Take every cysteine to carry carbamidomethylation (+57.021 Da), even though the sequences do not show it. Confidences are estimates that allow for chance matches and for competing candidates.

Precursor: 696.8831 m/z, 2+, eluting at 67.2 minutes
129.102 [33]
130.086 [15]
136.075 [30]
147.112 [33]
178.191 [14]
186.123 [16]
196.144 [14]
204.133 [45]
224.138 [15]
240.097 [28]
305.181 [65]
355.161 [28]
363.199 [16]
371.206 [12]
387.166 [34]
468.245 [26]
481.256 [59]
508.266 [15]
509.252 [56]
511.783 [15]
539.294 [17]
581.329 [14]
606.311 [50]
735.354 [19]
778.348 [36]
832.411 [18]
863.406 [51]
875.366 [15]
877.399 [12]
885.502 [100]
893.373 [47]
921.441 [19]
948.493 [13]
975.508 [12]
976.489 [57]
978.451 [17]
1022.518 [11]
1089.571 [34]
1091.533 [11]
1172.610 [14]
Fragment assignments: y3 at 305.181, y2 at 204.133, y1-H2O at 129.102, y1 at 147.112, y2-H2O at 186.123, y1-NH3 at 130.086, b10-NH3 at 1172.610, b8 at 975.508
Candidates:
- KQCTRVTTLTGK	highly likely, 90%
Modifications: only the fixed ones
Elemental formula: C57H105N19O19S
Calculated mass: 1391.7555 Da
Backbone bonds with an ion: 4 of 11
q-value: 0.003
Protein's organism: Homo sapiens

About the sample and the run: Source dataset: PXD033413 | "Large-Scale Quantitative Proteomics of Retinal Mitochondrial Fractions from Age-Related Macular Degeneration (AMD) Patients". Source organism: Homo sapiens. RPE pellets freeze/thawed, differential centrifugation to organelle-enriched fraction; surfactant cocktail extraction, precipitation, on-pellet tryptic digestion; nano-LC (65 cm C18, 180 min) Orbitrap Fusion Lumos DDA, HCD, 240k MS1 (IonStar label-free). Enzyme used for proteolysis: trypsin. Mass spectrometer: Orbitrap Fusion Lumos.